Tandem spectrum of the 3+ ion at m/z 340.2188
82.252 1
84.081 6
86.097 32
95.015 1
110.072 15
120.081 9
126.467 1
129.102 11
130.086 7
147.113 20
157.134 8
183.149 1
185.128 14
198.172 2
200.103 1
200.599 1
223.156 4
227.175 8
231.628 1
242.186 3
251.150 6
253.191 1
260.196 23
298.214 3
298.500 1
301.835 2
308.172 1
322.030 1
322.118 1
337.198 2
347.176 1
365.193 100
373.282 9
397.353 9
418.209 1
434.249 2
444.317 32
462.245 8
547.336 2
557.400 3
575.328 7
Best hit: HLGGPIALLK 0.99
Modified residues: none; Matched intensity: 90%; Cleavages seen: 8 of 9; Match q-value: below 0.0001; From protein: Cytochrome b5 heme-binding domain-containing protein (SMACR_05553, A0A8S9A050); Protein positions: 441-450
Fragment matches:
84.081  imm. K-NH3
86.097  imm. L/I
110.072  imm. H
129.102  y1-H2O+
130.086  y1-NH3+
147.113  y1+
157.134  IA-CO internal
185.128  IA internal
223.156  a2+
227.175  LL internal
231.628  b5++
242.186  y2-H2O+
251.150  b2+
260.196  y2+
298.214  IAL internal
308.172  b3+
337.198  a4+
365.193  b4+
373.282  y3+
434.249  a5+
444.317  y4+
462.245  b5+
547.336  a6+
557.400  y5+
575.328  b6+

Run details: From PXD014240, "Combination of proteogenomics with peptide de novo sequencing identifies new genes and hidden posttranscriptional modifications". Species: Sordaria macrospora. The sample: strain: R19027 (wild type); genotype: wild type; genome: PRJNA391581; material: mycelium; time: 7 days; medium: BMM liquid medium; method: trypsin digestion, pH 8. The digestion used trypsin.